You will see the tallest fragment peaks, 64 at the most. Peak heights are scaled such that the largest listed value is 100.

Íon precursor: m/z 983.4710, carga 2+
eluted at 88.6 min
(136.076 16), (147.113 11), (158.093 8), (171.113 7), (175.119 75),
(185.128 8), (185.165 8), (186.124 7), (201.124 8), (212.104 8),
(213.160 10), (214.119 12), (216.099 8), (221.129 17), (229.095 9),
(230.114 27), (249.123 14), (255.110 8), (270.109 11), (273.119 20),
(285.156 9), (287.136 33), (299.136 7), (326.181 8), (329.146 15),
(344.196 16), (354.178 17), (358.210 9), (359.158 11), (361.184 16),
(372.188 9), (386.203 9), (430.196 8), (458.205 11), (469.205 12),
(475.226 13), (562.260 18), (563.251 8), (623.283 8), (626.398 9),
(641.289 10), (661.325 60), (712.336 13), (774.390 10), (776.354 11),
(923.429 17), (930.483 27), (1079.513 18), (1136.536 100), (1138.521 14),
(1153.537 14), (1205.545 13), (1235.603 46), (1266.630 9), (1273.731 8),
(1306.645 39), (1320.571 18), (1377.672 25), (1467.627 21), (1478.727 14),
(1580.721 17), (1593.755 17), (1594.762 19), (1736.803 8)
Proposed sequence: TQGVLFDC(cam)DGVLWNGER - 0.99
Chemical formula: C85H128N24O28S; Mass error: +11.4 ppm; Matched intensity: 32%; Cleavages seen: 11 of 16; Measured neutral mass: 1964.927 Da; Residues whose order the peaks leave open: T1-Q2, C8-D9, G10-V11, L12-W13, G15-E16
Marked peaks:
m/z 175.119: y1
m/z 361.184: y3
m/z 475.226: y4
m/z 774.390: y6
m/z 930.483: y8
m/z 1205.545: y10
m/z 1320.571: y11
m/z 1467.627: y12
m/z 1580.721: y13
m/z 1736.803: y15
m/z 230.114: b2
m/z 287.136: b3
m/z 386.203: b4
m/z 158.093: y1-NH3
m/z 458.205: y4-NH3
m/z 212.104: b2-H2O
m/z 270.109: b3-NH3
m/z 358.210: a4
m/z 285.156: internal QGV
Another precursor seems to contribute: GTGGVDTAAVGGVFDVSNADR, 2+, precursor 982.97. Ions: b3 216.099, b4 273.119, b5 372.188, y5 562.260, y6 661.325, y7 776.354, y8 923.429, y10 1079.513, y11 1136.536, y12 1235.603, y13 1306.645, y14 1377.672, y15 1478.727, y16 1593.755

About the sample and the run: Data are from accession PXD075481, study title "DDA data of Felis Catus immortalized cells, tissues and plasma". Taxonomy: Felis catus. Experimental condition: material: brain tissue; health: healthy. The enzyme used for digestion was trypsin. Peptides were fragmented with HCD and the spectra were recorded on Q Exactive HF.